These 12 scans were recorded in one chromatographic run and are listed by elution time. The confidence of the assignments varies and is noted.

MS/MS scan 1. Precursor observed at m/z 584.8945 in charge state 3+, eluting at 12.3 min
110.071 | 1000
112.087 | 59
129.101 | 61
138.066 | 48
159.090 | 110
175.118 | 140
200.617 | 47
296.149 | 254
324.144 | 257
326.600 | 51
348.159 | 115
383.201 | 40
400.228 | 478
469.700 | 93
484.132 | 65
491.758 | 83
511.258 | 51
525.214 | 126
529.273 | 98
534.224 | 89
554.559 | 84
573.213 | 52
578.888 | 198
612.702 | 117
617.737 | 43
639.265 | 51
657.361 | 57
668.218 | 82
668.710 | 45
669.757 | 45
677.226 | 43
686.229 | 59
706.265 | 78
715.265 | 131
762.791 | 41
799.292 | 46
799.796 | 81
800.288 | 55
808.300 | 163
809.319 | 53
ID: HWSC(cam)DENEKEPGAR with a calcium ion in place of two protons (+37.947 Da) (unlocalised)
ID confidence: 90%
Taxon: Salmo salar
Marked peaks:
110.071 | 1000 "imm(H)"
112.087 | 59 "imm(R-NH3)"
129.101 | 61 "none"
138.066 | 48 "none"
159.090 | 110 "imm(W)"
175.118 | 140 "y1"
200.617 | 47 "y4 2+"
296.149 | 254 "a2"
324.144 | 257 "b2"
326.600 | 51 "none"
348.159 | 115 "none"
383.201 | 40 "y4-NH3"
400.228 | 478 "y4"
469.700 | 93 "y8 2+"
484.132 | 65 "none"
491.758 | 83 "none"
511.258 | 51 "y5-H2O"
525.214 | 126 "y9-H2O 2+"
529.273 | 98 "y5"
534.224 | 89 "y9 2+"
554.559 | 84 "none"
573.213 | 52 "none"
578.888 | 198 "p-H2O 3+"
612.702 | 117 "b9 2+"
617.737 | 43 "none"
639.265 | 51 "none"
657.361 | 57 "y6"
668.218 | 82 "b5-H2O"
668.710 | 45 "b10-NH3 2+"
669.757 | 45 "none"
677.226 | 43 "b10 2+"
686.229 | 59 "b5"
706.265 | 78 "y12-H2O 2+"
715.265 | 131 "y12 2+"
762.791 | 41 "none"
799.292 | 46 "y13-H2O 2+"
799.796 | 81 "y13-NH3 2+"
800.288 | 55 "none"
808.300 | 163 "y13 2+"
809.319 | 53 "none"

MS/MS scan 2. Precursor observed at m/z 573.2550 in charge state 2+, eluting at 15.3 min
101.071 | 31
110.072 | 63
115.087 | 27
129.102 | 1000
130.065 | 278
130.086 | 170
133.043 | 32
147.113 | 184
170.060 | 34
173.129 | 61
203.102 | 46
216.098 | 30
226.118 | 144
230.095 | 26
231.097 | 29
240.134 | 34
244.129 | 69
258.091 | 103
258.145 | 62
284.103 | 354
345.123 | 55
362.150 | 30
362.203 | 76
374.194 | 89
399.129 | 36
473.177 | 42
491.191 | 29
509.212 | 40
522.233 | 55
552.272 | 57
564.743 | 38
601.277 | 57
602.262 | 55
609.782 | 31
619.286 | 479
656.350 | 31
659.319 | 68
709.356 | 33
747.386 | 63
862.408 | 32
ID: WN(-nh3)DKPC(cam)SQK
ID confidence: 75%
Other candidates: anything else (confidence 25%)
Marked peaks:
101.071 | 31 "imm(Q)"
110.072 | 63 "none"
115.087 | 27 "none"
129.102 | 1000 "y1-H2O"
130.065 | 278 "none"
130.086 | 170 "y1-NH3"
133.043 | 32 "imm(C(cam))"
147.113 | 184 "y1"
170.060 | 34 "none"
173.129 | 61 "none"
203.102 | 46 "none"
216.098 | 30 "internal SQ"
226.118 | 144 "none"
230.095 | 26 "internal PC(cam)-CO"
231.097 | 29 "none"
240.134 | 34 "none"
244.129 | 69 "internal DK"
258.091 | 103 "internal PC(cam)"
258.145 | 62 "y2-NH3"
284.103 | 354 "b2"
345.123 | 55 "internal PC(cam)S"
362.150 | 30 "none"
362.203 | 76 "y3"
374.194 | 89 "y6 2+"
399.129 | 36 "b3"
473.177 | 42 "none"
491.191 | 29 "none"
509.212 | 40 "b4-H2O"
522.233 | 55 "y4"
552.272 | 57 "none"
564.743 | 38 "p-NH3 2+"
601.277 | 57 "y5-H2O"
602.262 | 55 "y5-NH3"
609.782 | 31 "none"
619.286 | 479 "y5"
656.350 | 31 "none"
659.319 | 68 "none"
709.356 | 33 "none"
747.386 | 63 "y6"
862.408 | 32 "y7"

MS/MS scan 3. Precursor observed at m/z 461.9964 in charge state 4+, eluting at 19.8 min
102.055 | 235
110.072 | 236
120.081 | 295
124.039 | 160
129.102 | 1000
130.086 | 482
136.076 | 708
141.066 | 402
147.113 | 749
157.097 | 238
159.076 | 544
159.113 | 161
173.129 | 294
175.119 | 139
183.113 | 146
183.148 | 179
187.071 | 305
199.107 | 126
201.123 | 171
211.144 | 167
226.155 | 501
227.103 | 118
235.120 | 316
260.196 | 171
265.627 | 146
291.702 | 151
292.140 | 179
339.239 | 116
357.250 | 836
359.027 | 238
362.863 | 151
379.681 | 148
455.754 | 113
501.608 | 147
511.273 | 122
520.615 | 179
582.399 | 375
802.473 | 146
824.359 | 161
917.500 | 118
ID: VGEPHTH(cam)LDGYPKPLK
ID confidence: 30%
Other candidates: VGEPH(cam)THLDGYPKPLK (confidence 30%); (cam)-VGEPHTHLDGYPKPLK (confidence 10%); anything else (confidence 30%)
Too few site-determining ions to place the modification firmly.
Marked peaks under the best match:
102.055 | 235 "imm(E)"
110.072 | 236 "imm(H)"
120.081 | 295 "none"
124.039 | 160 "none"
129.102 | 1000 "a2"
130.086 | 482 "y1-NH3"
136.076 | 708 "imm(Y)"
141.066 | 402 "none"
147.113 | 749 "y1"
157.097 | 238 "b2"
159.076 | 544 "internal GE-CO"
159.113 | 161 "none"
173.129 | 294 "none"
175.119 | 139 "none"
183.113 | 146 "none"
183.148 | 179 "internal PL-CO"
187.071 | 305 "internal GE"
199.107 | 126 "internal EP-CO"
201.123 | 171 "none"
211.144 | 167 "internal PL"
226.155 | 501 "internal PK"
227.103 | 118 "internal EP"
235.120 | 316 "internal PH"
260.196 | 171 "y2"
265.627 | 146 "none"
291.702 | 151 "y5 2+"
292.140 | 179 "none"
339.239 | 116 "y3-H2O"
357.250 | 836 "y3"
359.027 | 238 "none"
362.863 | 151 "none"
379.681 | 148 "none"
455.754 | 113 "none"
501.608 | 147 "none"
511.273 | 122 "none"
520.615 | 179 "y13 3+"
582.399 | 375 "y5"
802.473 | 146 "y7"
824.359 | 161 "none"
917.500 | 118 "y8"

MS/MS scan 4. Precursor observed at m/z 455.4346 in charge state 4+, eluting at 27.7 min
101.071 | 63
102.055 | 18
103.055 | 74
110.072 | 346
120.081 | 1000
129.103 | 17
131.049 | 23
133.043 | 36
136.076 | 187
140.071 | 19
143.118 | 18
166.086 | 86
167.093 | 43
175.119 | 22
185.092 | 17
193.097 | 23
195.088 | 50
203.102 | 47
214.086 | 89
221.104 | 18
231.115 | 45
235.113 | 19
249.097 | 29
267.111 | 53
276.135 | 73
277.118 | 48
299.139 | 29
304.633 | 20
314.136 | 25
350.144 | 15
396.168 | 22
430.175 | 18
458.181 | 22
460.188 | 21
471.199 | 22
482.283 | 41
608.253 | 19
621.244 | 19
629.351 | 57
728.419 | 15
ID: FM(ox)EHYYC(cam)FHGHQF
ID confidence: 30%
Other candidates: anything else (confidence 70%)
Marked peaks:
101.071 | 63 "imm(Q)"
102.055 | 18 "imm(E)"
103.055 | 74 "none"
110.072 | 346 "imm(H)"
120.081 | 1000 "imm(F)"
129.103 | 17 "none"
131.049 | 23 "none"
133.043 | 36 "imm(C(cam))"
136.076 | 187 "imm(Y)"
140.071 | 19 "none"
143.118 | 18 "none"
166.086 | 86 "y1"
167.093 | 43 "internal HG-CO"
175.119 | 22 "none"
185.092 | 17 "none"
193.097 | 23 "none"
195.088 | 50 "internal HG"
203.102 | 47 "none"
214.086 | 89 "none"
221.104 | 18 "none"
231.115 | 45 "b2-CH4SO"
235.113 | 19 "none"
249.097 | 29 "none"
267.111 | 53 "a2"
276.135 | 73 "y2-H2O"
277.118 | 48 "y2-NH3"
299.139 | 29 "none"
304.633 | 20 "y5-NH3 2+"
314.136 | 25 "none"
350.144 | 15 "none"
396.168 | 22 "none"
430.175 | 18 "internal EHY"
458.181 | 22 "y7-NH3 2+"
460.188 | 21 "none"
471.199 | 22 "y4-NH3"
482.283 | 41 "none"
608.253 | 19 "y5-NH3"
621.244 | 19 "y9-NH3 2+"
629.351 | 57 "none"
728.419 | 15 "none"

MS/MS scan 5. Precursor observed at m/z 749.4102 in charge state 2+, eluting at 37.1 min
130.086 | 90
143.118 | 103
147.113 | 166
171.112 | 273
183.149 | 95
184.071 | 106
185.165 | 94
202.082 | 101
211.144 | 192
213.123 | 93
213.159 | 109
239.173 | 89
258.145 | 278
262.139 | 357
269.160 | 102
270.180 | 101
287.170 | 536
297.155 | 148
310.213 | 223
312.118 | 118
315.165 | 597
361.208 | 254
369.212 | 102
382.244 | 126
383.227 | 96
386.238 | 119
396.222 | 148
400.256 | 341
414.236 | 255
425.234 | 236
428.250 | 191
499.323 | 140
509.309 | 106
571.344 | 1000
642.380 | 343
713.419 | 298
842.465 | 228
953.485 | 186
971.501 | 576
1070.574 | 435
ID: IGSGLVQ(deam)EAAPLVDK
ID confidence: 99%
Monoisotopic mass: 1496.8086 Da
Share of listed intensity explained: 82%
Bonds covered: 12 of 14
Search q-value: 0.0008
Order not fixed by the main ion series: I1-G2, P11-L12
Marked peaks:
130.086 | 90 "y1-NH3"
143.118 | 103 "a2"
147.113 | 166 "y1"
171.112 | 273 "b2"
183.149 | 95 "internal PL-CO"
184.071 | 106 "internal GSG-H2O"
185.165 | 94 "internal LV-CO"
202.082 | 101 "internal GSG"
211.144 | 192 "internal PL"
213.123 | 93 "none"
213.159 | 109 "internal LV"
239.173 | 89 "none"
258.145 | 278 "b3"
262.139 | 357 "y2"
269.160 | 102 "none"
270.180 | 101 "internal GLV"
287.170 | 536 "a4"
297.155 | 148 "b4-H2O"
310.213 | 223 "internal PLV"
312.118 | 118 "none"
315.165 | 597 "b4"
361.208 | 254 "y3"
369.212 | 102 "none"
382.244 | 126 "none"
383.227 | 96 "none"
386.238 | 119 "none"
396.222 | 148 "none"
400.256 | 341 "a5"
414.236 | 255 "none"
425.234 | 236 "none"
428.250 | 191 "b5"
499.323 | 140 "none"
509.309 | 106 "b6-H2O"
571.344 | 1000 "y5"
642.380 | 343 "y6"
713.419 | 298 "y7"
842.465 | 228 "y8"
953.485 | 186 "y9-H2O"
971.501 | 576 "y9"
1070.574 | 435 "y10"

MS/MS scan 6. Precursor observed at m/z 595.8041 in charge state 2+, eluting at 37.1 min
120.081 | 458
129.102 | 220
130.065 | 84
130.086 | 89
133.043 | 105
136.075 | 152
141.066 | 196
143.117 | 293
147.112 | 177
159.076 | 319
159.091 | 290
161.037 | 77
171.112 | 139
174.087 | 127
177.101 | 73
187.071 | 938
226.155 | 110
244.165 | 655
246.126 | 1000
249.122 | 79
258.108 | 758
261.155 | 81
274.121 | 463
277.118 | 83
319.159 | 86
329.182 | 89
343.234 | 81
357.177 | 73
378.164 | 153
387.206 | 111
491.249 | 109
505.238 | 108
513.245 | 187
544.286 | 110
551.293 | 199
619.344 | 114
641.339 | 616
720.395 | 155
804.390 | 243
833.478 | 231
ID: C(cam)ILYPPWNK
ID confidence: 99%
Monoisotopic mass: 1189.5954 Da
Share of listed intensity explained: 35%
Bonds covered: 6 of 8
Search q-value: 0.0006
Order not fixed by the main ion series: C1-I2, P6-W7
Marked peaks:
120.081 | 458 "none"
129.102 | 220 "y1-H2O"
130.065 | 84 "none"
130.086 | 89 "y1-NH3"
133.043 | 105 "a1"
136.075 | 152 "imm(Y)"
141.066 | 196 "none"
143.117 | 293 "none"
147.112 | 177 "y1"
159.076 | 319 "none"
159.091 | 290 "imm(W)"
161.037 | 77 "none"
171.112 | 139 "none"
174.087 | 127 "none"
177.101 | 73 "none"
187.071 | 938 "none"
226.155 | 110 "none"
244.165 | 655 "none"
246.126 | 1000 "a2"
249.122 | 79 "none"
258.108 | 758 "none"
261.155 | 81 "y2"
274.121 | 463 "b2"
277.118 | 83 "none"
319.159 | 86 "none"
329.182 | 89 "none"
343.234 | 81 "none"
357.177 | 73 "none"
378.164 | 153 "none"
387.206 | 111 "b3"
491.249 | 109 "none"
505.238 | 108 "none"
513.245 | 187 "none"
544.286 | 110 "y4"
551.293 | 199 "none"
619.344 | 114 "none"
641.339 | 616 "y5"
720.395 | 155 "none"
804.390 | 243 "none"
833.478 | 231 "none"

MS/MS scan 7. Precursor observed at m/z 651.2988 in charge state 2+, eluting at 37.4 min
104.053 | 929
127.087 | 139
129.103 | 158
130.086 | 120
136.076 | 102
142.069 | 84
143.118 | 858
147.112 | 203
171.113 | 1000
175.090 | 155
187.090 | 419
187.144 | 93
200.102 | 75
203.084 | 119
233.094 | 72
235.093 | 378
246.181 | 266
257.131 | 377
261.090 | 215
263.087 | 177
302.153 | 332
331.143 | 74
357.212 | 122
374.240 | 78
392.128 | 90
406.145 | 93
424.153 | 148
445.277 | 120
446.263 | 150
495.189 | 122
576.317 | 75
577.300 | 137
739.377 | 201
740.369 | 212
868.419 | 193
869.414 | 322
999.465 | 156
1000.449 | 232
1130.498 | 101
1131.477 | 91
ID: VAMMEYMAQVK as its M+1 isotope
ID confidence: 45%
Other candidates: VAMMEYMAQ(deam)VK (confidence 10%); anything else (confidence 45%)
A deamidated peptide is hard to tell from a heavier isotope of the unmodified one.
Marked peaks under the best match:
104.053 | 929 "imm(M)"
127.087 | 139 "none"
129.103 | 158 "y1-H2O"
130.086 | 120 "y1-NH3"
136.076 | 102 "imm(Y)"
142.069 | 84 "none"
143.118 | 858 "a2"
147.112 | 203 "y1"
171.113 | 1000 "b2"
175.090 | 155 "internal AM-CO"
187.090 | 419 "none"
187.144 | 93 "none"
200.102 | 75 "internal AQ"
203.084 | 119 "internal AM"
233.094 | 72 "internal ME-CO"
235.093 | 378 "internal MM-CO"
246.181 | 266 "y2"
257.131 | 377 "none"
261.090 | 215 "internal ME"
263.087 | 177 "internal MM"
302.153 | 332 "b3"
331.143 | 74 "internal MAQ"
357.212 | 122 "y3-NH3"
374.240 | 78 "y3"
392.128 | 90 "internal MME"
406.145 | 93 "internal MEY-H2O"
424.153 | 148 "internal MEY"
445.277 | 120 "y4"
446.263 | 150 "none"
495.189 | 122 "internal EYMA"
576.317 | 75 "y5"
577.300 | 137 "none"
739.377 | 201 "y6"
740.369 | 212 "none"
868.419 | 193 "y7"
869.414 | 322 "none"
999.465 | 156 "y8"
1000.449 | 232 "none"
1130.498 | 101 "y9"
1131.477 | 91 "none"

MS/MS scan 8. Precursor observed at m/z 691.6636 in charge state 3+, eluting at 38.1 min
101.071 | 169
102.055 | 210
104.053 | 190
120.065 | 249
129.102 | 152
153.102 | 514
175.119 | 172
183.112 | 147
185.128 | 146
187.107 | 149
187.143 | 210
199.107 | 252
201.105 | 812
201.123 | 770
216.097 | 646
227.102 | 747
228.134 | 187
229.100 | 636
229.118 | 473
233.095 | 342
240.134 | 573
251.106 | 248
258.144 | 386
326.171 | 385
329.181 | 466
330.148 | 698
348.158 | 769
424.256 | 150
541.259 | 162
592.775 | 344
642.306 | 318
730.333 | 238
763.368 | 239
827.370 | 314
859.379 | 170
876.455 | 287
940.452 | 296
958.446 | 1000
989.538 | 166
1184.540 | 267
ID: VEDTDRLEPEVSQLNPMT
ID confidence: 90%
Monoisotopic mass: 2071.9732 Da
Share of listed intensity explained: 72%
Bonds covered: 7 of 17
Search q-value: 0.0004
Taxon: Salmo salar
Order not fixed by the main ion series: V1-E2, D3-E8, P9-E10, S12-N15
Marked peaks:
101.071 | 169 "imm(Q)"
102.055 | 210 "y1-H2O"
104.053 | 190 "imm(M)"
120.065 | 249 "y1"
129.102 | 152 "none"
153.102 | 514 "none"
175.119 | 172 "none"
183.112 | 147 "none"
185.128 | 146 "none"
187.107 | 149 "internal VS"
187.143 | 210 "none"
199.107 | 252 "internal EP-CO"
201.105 | 812 "internal PM-CO"
201.123 | 770 "a2"
216.097 | 646 "internal SQ"
227.102 | 747 "internal EP"
228.134 | 187 "internal LN"
229.100 | 636 "internal PM"
229.118 | 473 "b2"
233.095 | 342 "y2-H2O"
240.134 | 573 "none"
251.106 | 248 "y2"
258.144 | 386 "none"
326.171 | 385 "internal PEV"
329.181 | 466 "internal SQL"
330.148 | 698 "y3-H2O"
348.158 | 769 "y3"
424.256 | 150 "none"
541.259 | 162 "internal PEVSQ"
592.775 | 344 "b10 2+"
642.306 | 318 "b11 2+"
730.333 | 238 "none"
763.368 | 239 "none"
827.370 | 314 "none"
859.379 | 170 "none"
876.455 | 287 "none"
940.452 | 296 "none"
958.446 | 1000 "b8"
989.538 | 166 "none"
1184.540 | 267 "b10"

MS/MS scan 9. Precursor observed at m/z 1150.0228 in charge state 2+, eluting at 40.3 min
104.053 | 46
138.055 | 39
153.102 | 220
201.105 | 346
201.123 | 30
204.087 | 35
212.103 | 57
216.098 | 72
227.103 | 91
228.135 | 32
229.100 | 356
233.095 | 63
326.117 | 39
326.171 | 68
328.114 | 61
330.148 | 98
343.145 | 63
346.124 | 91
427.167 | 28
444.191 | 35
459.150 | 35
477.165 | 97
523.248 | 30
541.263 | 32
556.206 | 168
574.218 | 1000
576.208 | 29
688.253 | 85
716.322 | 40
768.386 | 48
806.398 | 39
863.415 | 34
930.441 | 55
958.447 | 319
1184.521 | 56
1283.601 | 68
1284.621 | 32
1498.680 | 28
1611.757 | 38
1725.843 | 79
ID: VEDTDRLEPEVSQLNPMTD(-h2o)E
ID confidence: 25%
Other candidates: VEDTDRLEPEVSQLNPMT(-h2o)DE (confidence 10%); VEDTDRLEPEVSQLNPMTDE(-h2o) (confidence 5%); anything else (confidence 60%)
Too few site-determining ions to place the modification firmly.
Marked peaks under the best match:
104.053 | 46 "imm(M)"
138.055 | 39 "none"
153.102 | 220 "none"
201.105 | 346 "internal PM-CO"
201.123 | 30 "a2"
204.087 | 35 "none"
212.103 | 57 "internal NP"
216.098 | 72 "internal SQ"
227.103 | 91 "internal EP"
228.135 | 32 "internal LN"
229.100 | 356 "internal PM"
233.095 | 63 "internal MT"
326.117 | 39 "none"
326.171 | 68 "internal PEV"
328.114 | 61 "y3-H2O"
330.148 | 98 "internal PMT"
343.145 | 63 "internal NPM"
346.124 | 91 "y3"
427.167 | 28 "internal PMTD(-h2o)"
444.191 | 35 "internal NPMT"
459.150 | 35 "y4-H2O"
477.165 | 97 "y4"
523.248 | 30 "none"
541.263 | 32 "internal PEVSQ"
556.206 | 168 "y5-H2O"
574.218 | 1000 "y5"
576.208 | 29 "none"
688.253 | 85 "y6"
716.322 | 40 "b6"
768.386 | 48 "none"
806.398 | 39 "b14 2+"
863.415 | 34 "b15 2+"
930.441 | 55 "none"
958.447 | 319 "b8"
1184.521 | 56 "none"
1283.601 | 68 "b11"
1284.621 | 32 "none"
1498.680 | 28 "b13"
1611.757 | 38 "none"
1725.843 | 79 "b15"

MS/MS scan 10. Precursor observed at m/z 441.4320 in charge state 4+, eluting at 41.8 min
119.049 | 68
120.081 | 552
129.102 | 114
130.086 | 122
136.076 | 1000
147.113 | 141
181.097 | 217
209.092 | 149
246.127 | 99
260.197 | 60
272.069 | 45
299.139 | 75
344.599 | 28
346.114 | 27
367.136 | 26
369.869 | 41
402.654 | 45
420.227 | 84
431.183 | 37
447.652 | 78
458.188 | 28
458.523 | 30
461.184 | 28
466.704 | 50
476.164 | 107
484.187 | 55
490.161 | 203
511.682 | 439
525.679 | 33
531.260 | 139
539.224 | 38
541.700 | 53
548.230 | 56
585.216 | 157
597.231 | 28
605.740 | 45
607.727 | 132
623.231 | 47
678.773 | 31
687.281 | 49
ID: no confident match

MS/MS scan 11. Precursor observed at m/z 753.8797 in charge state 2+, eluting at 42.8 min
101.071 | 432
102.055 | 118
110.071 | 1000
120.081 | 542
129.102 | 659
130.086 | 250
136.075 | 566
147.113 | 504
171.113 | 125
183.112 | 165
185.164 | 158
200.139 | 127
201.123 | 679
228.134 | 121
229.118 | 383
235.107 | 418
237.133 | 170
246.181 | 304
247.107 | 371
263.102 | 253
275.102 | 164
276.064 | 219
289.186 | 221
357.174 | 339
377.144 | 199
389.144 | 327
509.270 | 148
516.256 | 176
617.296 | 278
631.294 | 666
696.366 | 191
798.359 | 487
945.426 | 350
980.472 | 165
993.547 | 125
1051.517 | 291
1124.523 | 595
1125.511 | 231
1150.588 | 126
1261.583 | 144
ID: DLQVAGEFLEHVK, carrying a sodium ion in place of a proton (+21.982 Da) at an undetermined site
ID confidence: 90%
Taxon: Salmo salar
Marked peaks:
101.071 | 432 "imm(Q)"
102.055 | 118 "imm(E)"
110.071 | 1000 "imm(H)"
120.081 | 542 "imm(F)"
129.102 | 659 "y1-H2O"
130.086 | 250 "y1-NH3"
136.075 | 566 "none"
147.113 | 504 "y1"
171.113 | 125 "internal VA"
183.112 | 165 "none"
185.164 | 158 "none"
200.139 | 127 "internal QV-CO"
201.123 | 679 "a2"
228.134 | 121 "internal QV"
229.118 | 383 "b2"
235.107 | 418 "none"
237.133 | 170 "internal HV"
246.181 | 304 "y2"
247.107 | 371 "none"
263.102 | 253 "none"
275.102 | 164 "none"
276.064 | 219 "none"
289.186 | 221 "none"
357.174 | 339 "b3"
377.144 | 199 "none"
389.144 | 327 "none"
509.270 | 148 "b5-H2O"
516.256 | 176 "none"
617.296 | 278 "none"
631.294 | 666 "b11 2+"
696.366 | 191 "y12 2+"
798.359 | 487 "none"
945.426 | 350 "none"
980.472 | 165 "y8"
993.547 | 125 "none"
1051.517 | 291 "y9"
1124.523 | 595 "b10"
1125.511 | 231 "none"
1150.588 | 126 "y10"
1261.583 | 144 "b11"

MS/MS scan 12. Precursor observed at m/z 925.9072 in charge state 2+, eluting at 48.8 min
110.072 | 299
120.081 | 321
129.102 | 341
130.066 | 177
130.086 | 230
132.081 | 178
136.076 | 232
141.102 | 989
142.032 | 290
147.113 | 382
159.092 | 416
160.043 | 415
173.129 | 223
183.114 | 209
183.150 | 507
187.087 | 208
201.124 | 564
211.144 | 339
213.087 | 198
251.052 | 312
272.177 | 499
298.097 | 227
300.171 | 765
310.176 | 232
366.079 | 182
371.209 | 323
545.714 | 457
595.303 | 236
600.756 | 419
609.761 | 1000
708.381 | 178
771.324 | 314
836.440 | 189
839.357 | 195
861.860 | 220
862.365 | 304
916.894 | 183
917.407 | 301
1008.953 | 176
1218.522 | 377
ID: IWAFDPNSGLC(cam)LEYK plus a calcium ion in place of two protons (+37.947 Da), site not determined
ID confidence: 40%
Other candidates: anything else (confidence 60%)
Marked peaks:
110.072 | 299 "none"
120.081 | 321 "imm(F)"
129.102 | 341 "y1-H2O"
130.066 | 177 "none"
130.086 | 230 "y1-NH3"
132.081 | 178 "none"
136.076 | 232 "imm(Y)"
141.102 | 989 "none"
142.032 | 290 "none"
147.113 | 382 "y1"
159.092 | 416 "imm(W)"
160.043 | 415 "none"
173.129 | 223 "none"
183.114 | 209 "none"
183.150 | 507 "none"
187.087 | 208 "none"
201.124 | 564 "none"
211.144 | 339 "none"
213.087 | 198 "internal DP"
251.052 | 312 "none"
272.177 | 499 "a2"
298.097 | 227 "none"
300.171 | 765 "b2"
310.176 | 232 "y2"
366.079 | 182 "none"
371.209 | 323 "b3"
545.714 | 457 "none"
595.303 | 236 "none"
600.756 | 419 "y10-H2O 2+"
609.761 | 1000 "y10 2+"
708.381 | 178 "none"
771.324 | 314 "none"
836.440 | 189 "none"
839.357 | 195 "none"
861.860 | 220 "none"
862.365 | 304 "none"
916.894 | 183 "none"
917.407 | 301 "none"
1008.953 | 176 "none"
1218.522 | 377 "y10"

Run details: Sample origin: Salmo salar. Sample conditions: material: blood serum. The protein sample was treated with trypsin for digestion. Fragment spectra were generated by HCD and measured on Q Exactive.